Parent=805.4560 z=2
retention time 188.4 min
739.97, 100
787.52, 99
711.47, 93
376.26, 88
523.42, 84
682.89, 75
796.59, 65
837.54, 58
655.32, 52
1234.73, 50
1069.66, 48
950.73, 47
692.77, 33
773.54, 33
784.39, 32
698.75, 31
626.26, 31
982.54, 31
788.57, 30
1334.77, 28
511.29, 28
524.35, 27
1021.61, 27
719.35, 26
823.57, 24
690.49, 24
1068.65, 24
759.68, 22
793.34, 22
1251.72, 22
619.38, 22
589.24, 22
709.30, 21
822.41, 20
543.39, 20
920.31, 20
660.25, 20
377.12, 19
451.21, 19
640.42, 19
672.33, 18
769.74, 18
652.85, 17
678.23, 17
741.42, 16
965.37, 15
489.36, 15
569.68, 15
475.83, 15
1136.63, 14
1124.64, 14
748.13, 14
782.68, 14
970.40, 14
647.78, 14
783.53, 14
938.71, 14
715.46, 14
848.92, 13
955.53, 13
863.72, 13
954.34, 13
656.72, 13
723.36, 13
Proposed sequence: (+229.16)-YLLAFLADDLGGL, probability 99%
Modifications: a TMT 6/10/11-plex tag on the N-terminus
Formula: C74[13C]4H121N14[15N]O21
Theoretical neutral mass: 1608.8966 Da
Precursor mass error: +0.5 ppm
Explained intensity: 20%
Protein: Isoform 2 of Caspase recruitment domain-containing protein 19 (CARD19, Q96LW7-2)
Location: 171-183
Species: Homo sapiens
Measured neutral mass: 1608.897 Da
Assignments:
- y6, 589.24
- b3, 619.38
- y7, 660.25
- b4, 690.49
- y8, 773.54
- precursor-H2O++, 796.59
- b5, 837.54
- y9, 920.31
- b6, 950.73
- b7, 1021.61
- b8, 1136.63
- b9, 1251.72

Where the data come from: The sample material stems from Homo sapiens. Sample conditions: run type: fraction series; strain: Jurkat; material: cells; health: T-cell acute lymphoblastic leukemia cell line; time: 4 hours; tmt channels: vehicle (DMSO) x3, ALV1 1 µM, ALV2 1 µM; fraction: 13. Proteolysis: trypsin. Fragmentation was carried out by CID, with Orbitrap Fusion Lumos as the instrument. Low-resolution MS/MS; allow 0.5 m/z on fragment masses.